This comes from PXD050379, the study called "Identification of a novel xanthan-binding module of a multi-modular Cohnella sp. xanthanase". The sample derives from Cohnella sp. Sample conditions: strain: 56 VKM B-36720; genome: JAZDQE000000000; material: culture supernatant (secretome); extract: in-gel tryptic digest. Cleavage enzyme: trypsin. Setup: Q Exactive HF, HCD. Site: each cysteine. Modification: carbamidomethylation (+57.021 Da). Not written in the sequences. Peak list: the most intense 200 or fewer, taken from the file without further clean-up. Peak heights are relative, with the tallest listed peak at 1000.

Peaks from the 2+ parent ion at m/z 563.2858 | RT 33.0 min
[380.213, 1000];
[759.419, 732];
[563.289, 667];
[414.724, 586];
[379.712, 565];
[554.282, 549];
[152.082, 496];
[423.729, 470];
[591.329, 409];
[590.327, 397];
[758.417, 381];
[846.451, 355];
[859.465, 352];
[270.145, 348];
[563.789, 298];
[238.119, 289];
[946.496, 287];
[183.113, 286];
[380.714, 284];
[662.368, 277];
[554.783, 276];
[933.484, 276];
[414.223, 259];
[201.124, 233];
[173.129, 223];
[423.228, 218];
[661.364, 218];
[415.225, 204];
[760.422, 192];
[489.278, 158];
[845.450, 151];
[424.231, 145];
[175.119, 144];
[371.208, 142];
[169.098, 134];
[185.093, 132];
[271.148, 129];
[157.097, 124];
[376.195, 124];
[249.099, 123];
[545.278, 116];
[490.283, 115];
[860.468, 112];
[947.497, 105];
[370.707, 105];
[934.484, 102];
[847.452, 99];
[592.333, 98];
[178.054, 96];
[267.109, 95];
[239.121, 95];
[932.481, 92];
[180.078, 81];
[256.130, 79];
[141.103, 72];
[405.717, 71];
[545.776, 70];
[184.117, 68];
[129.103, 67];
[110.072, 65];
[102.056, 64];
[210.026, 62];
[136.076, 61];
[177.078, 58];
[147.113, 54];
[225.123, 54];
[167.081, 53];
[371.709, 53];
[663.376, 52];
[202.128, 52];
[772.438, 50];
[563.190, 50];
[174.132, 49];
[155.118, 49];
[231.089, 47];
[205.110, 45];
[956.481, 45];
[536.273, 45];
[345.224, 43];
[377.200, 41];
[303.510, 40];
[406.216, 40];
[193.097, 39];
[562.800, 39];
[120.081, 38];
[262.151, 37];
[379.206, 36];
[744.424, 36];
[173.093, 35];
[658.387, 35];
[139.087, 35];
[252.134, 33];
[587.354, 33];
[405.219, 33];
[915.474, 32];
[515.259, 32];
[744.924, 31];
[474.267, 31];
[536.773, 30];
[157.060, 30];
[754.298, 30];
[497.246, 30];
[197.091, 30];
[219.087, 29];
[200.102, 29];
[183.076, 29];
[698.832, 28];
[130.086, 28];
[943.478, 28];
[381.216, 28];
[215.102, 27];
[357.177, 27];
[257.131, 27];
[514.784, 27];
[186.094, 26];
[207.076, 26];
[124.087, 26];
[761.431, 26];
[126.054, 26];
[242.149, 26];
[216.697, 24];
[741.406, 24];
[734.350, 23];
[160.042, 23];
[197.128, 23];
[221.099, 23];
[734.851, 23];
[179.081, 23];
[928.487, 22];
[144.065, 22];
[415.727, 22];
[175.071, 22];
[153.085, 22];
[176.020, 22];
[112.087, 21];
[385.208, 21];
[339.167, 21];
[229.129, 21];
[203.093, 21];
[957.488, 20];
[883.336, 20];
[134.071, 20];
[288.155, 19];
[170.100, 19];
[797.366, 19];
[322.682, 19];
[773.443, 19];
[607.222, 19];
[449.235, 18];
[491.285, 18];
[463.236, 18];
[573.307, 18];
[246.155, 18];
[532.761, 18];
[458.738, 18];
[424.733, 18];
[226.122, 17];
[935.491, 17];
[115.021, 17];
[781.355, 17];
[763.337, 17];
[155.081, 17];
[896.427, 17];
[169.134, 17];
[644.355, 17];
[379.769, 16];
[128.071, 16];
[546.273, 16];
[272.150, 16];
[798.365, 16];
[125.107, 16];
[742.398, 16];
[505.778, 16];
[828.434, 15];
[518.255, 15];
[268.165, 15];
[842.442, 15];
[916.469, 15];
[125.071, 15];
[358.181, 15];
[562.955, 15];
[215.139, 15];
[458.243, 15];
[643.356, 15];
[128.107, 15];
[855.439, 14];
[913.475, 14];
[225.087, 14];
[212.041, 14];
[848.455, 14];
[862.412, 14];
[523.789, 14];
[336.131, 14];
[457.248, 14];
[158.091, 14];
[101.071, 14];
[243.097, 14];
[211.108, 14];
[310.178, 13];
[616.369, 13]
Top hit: (ac)-HSSNALEVAR, uncertain
Observed mass: 1124.557 Da
Marked peaks: immonium E at 102.056, immonium H at 110.072, immonium R-NH3 at 112.087, a1 at 152.082, a1 iso1 at 153.085, y1-NH3 at 158.091, y1 at 175.119, b1 at 180.078, y2-NH3 at 229.129, y2 at 246.155, b2-H2O at 249.099, b2 at 267.109, b3-H2O at 336.131, y3 at 345.224, y4-NH3 at 457.248, y4 at 474.267, prec-H2O++ at 554.282, prec-H2O++ iso1 at 554.783, prec++ at 563.289, prec++ iso1 at 563.789, y5 at 587.354, y6 at 658.387, b7-H2O at 763.337, y7 at 772.438, y7 iso1 at 773.443, b7 at 781.355, y8-NH3 at 842.442, y8 at 859.465, y8 iso1 at 860.468, b8-H2O at 862.412, y9-H2O at 928.487, y9 at 946.496, y9 iso1 at 947.497